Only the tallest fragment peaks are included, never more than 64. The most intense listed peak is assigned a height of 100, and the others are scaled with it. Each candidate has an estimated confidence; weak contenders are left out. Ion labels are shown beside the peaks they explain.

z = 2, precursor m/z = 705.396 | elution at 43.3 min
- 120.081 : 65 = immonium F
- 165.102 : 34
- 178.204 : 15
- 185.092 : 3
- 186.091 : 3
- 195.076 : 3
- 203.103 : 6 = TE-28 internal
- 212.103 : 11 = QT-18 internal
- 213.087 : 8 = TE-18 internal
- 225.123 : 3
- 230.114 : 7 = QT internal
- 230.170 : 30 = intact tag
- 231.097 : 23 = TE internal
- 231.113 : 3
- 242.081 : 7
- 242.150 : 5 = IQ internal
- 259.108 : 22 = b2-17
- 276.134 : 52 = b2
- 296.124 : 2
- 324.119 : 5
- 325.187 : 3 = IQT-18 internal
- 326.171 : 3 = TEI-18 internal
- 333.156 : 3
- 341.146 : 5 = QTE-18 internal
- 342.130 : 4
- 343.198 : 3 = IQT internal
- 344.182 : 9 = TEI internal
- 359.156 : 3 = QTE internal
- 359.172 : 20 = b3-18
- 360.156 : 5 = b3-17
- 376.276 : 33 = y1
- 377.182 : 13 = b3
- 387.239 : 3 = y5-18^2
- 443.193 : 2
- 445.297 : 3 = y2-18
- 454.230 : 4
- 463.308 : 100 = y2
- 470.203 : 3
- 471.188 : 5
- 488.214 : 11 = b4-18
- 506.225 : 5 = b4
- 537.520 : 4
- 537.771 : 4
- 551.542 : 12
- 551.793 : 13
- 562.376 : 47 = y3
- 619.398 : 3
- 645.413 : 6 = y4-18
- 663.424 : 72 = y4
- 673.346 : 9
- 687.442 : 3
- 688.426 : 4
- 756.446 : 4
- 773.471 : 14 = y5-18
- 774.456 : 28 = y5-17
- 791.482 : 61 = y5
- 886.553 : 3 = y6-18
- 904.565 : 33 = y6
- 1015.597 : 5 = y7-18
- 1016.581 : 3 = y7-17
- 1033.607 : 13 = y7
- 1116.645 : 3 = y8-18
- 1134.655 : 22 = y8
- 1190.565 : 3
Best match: FQTEIQTVSK(+229.16) (99%)
Molecular formula: C60[13C]4H105N14[15N]O20
Intensity explained: 83%
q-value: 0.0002
Protein's organism: Mus musculus
Measured neutral mass: 1408.777 Da

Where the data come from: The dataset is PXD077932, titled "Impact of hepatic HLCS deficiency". Material from Mus musculus was analysed. Conditions of this sample: run type: fraction series; material: liver; genotype: Hlcs floxed; time: 24 h fasted; tmt mix: eGFP-injected control and iCre-injected Hlcs liver knockout; fraction: 18. The proteins were cleaved with trypsin. Peptides were fragmented with HCD and the spectra were recorded on Orbitrap Fusion Lumos.